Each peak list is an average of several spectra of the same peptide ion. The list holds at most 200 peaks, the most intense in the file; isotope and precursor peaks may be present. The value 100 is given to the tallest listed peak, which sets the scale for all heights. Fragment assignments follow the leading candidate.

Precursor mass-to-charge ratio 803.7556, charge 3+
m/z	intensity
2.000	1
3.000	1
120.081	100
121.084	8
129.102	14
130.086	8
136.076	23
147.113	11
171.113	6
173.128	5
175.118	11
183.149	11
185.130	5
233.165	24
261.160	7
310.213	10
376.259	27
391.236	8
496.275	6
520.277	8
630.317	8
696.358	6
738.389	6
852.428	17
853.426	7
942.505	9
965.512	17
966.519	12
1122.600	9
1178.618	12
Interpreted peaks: 147.11 y1 | 391.24 y3 | 520.28 y4 | 738.39 y6 | 852.43 y7 | 965.51 y8 | 1178.62 y11 | 261.16 b2 | 129.10 y1-H2O | 130.09 y1-NH3 | 1122.60 y22-H2O++ | 233.17 a2 | 171.11 internal VA | 310.21 internal PIV | 496.28 internal PIVAD | 120.08 immonium F | 121.08 immonium F iso1 | 853.43 y7 iso1 | 966.52 y8 iso1
Assignment: FLPIVADAEAGFGGVLNAFELMK
Confidence: strong
PTMs: none; Organism: Escherichia coli

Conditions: The origin of the sample is Escherichia coli. Spectra were acquired by HCD fragmentation.